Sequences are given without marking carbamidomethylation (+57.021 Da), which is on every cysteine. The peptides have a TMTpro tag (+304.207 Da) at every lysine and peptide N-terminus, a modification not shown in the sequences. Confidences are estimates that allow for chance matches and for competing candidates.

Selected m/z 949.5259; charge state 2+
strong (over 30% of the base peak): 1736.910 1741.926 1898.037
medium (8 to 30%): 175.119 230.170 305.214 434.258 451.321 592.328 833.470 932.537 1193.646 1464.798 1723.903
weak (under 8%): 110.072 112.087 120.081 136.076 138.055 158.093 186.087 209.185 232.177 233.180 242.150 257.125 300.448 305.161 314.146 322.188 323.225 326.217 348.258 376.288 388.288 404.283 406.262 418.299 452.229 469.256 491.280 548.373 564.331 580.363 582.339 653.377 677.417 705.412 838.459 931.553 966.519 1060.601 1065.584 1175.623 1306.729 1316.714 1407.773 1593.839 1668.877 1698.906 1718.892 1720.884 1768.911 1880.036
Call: EGTIQVQGQALFFR
Probability correct: 0.99
Next best: none close
Share of listed intensity explained: 43%
Measured neutral mass: 1897.037 Da
Identified fragments: 112.09: imm R-NH3; 120.08: imm F; 158.09: y1-NH3; 175.12: y1; 257.13: int GQA; 305.16: y2-NH3; 305.21: tag ion; 314.15: int QGQ; 322.19: y2; 406.26: a1; 434.26: b1; 452.23: y3-NH3; 469.26: y3; 491.28: b2; 564.33: a3; 582.34: y4; 592.33: b3; 653.38: y5; 677.42: a4; 705.41: b4; 833.47: b5; 838.46: y7; 932.54: b6; 966.52: y8; 1060.60: b7; 1065.58: y9; 1193.65: y10; 1306.73: y11; 1316.71: b10; 1407.77: y12; 1464.80: y13; 1898.04: prec

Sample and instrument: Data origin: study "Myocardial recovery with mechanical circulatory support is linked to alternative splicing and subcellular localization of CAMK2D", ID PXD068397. This one is from Homo sapiens. Proteolysis: trypsin. Instrument | Q Exactive HF-X. The peak lists were processed by MaxQuant, which moves fragments of known charge to their 1+ m/z.